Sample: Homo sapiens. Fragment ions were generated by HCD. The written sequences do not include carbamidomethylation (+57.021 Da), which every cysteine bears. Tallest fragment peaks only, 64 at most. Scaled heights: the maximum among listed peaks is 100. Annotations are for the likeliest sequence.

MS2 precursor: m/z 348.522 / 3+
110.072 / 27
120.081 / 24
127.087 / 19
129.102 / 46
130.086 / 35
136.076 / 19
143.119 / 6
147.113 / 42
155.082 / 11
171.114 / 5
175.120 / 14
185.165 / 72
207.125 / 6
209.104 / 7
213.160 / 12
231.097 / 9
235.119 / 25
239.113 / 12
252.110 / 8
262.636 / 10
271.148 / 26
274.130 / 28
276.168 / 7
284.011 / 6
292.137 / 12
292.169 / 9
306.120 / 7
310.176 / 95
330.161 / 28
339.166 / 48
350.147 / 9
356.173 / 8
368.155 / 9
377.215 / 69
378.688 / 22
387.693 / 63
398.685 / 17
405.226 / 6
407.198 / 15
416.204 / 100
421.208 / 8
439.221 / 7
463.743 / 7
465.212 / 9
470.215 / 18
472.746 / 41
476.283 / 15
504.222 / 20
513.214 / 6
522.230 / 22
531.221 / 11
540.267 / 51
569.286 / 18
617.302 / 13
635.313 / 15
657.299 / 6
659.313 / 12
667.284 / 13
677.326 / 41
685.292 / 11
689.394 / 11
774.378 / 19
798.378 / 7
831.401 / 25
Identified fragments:
110.072 → immonium H
127.087 → internal GP-CO
129.102 → y1-H2O
130.086 → y1-NH3
136.076 → immonium Y
143.119 → internal LG-CO
147.113 → y1
155.082 → internal GP
171.114 → internal LG
185.165 → a2
207.125 → internal PH-CO
213.160 → b2
231.097 → internal TE
235.119 → internal PH
239.113 → internal HT
310.176 → y2
330.161 → y5-H2O++
339.166 → y5++
350.147 → internal HTE-H2O
368.155 → internal HTE
378.688 → y6-H2O++
387.693 → y6++
405.226 → internal LGPH
407.198 → y7-H2O++
416.204 → y7++
421.208 → y3-H2O
439.221 → y3
463.743 → y8-H2O++
465.212 → internal PHTE
472.746 → y8++
531.221 → internal HTEY
540.267 → y4
659.313 → y5-H2O
677.326 → y5
774.378 → y6
831.401 → y7
Putative IDs:
- VLGPHTEYK, probability 99%
Modifications: none | Explained intensity: 69% | Neutral mass: 1042.544 Da